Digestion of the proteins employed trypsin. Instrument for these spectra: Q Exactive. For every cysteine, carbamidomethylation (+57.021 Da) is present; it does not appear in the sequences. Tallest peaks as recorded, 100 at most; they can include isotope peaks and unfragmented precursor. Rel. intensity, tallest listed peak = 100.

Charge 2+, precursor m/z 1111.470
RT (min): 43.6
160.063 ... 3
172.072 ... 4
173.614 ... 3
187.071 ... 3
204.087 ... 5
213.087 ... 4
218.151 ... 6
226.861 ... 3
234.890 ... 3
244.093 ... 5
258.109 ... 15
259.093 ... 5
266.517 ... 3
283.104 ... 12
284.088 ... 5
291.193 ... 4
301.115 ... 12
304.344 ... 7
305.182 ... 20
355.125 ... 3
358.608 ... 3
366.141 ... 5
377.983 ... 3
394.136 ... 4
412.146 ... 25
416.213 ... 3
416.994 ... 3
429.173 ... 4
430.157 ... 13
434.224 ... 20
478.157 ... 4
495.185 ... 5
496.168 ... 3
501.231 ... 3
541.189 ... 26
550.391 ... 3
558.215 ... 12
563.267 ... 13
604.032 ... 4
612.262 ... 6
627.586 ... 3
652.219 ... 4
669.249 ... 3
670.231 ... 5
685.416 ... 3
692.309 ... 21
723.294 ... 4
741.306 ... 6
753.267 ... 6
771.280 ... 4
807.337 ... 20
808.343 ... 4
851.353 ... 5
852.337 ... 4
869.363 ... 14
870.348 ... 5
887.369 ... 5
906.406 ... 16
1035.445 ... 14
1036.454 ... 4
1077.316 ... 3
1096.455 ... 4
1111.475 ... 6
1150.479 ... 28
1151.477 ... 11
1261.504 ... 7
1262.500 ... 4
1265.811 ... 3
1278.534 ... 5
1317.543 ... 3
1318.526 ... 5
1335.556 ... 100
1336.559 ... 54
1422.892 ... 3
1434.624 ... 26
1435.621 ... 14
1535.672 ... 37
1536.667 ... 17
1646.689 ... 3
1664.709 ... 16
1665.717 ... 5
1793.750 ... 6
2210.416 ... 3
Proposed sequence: GAEGNEETVGQDEVDEEESAK
Probability correct: 99%
Other candidates: none found
Modified residues: none | Chemical formula: C87H136N24O44 | Explained intensity: 81% | Cleavages seen: 16 of 20 | Measured neutral mass: 2220.925 Da | Order not fixed by the main ion series: G1-E3, G4-N5, A20-K21
Matched peaks: 172.07 GN internal; 187.07 EG internal; 218.15 y2; 244.09 NE internal; 258.11 b3; 259.09 EE internal; 283.10 EGN-H2O internal; 301.12 EGN internal; 305.18 y3; 412.15 b5-NH3; 416.21 y4-H2O; 429.17 b5; 430.16 EGNE internal; 434.22 y4; 541.19 b6-NH3; 558.22 b6; 563.27 y5; 669.25 b7-H2O; 670.23 b7-NH3; 692.31 y6; 771.28 b8-NH3; 807.34 y7; 808.34 y7 M+1; 869.36 b9-H2O; 870.35 b9-NH3; 887.37 b9; 906.41 y8; 1035.45 y9; 1036.45 y9 M+1; 1150.48 y10; 1151.48 y10 M+1; 1261.50 y11-NH3; 1262.50 y11-NH3 M+1; 1278.53 y11; 1317.54 y12-H2O; 1318.53 y12-NH3; 1335.56 y12; 1336.56 y12 M+1; 1434.62 y13; 1435.62 y13 M+1; 1535.67 y14; 1536.67 y14 M+1; 1664.71 y15; 1665.72 y15 M+1; 1793.75 y16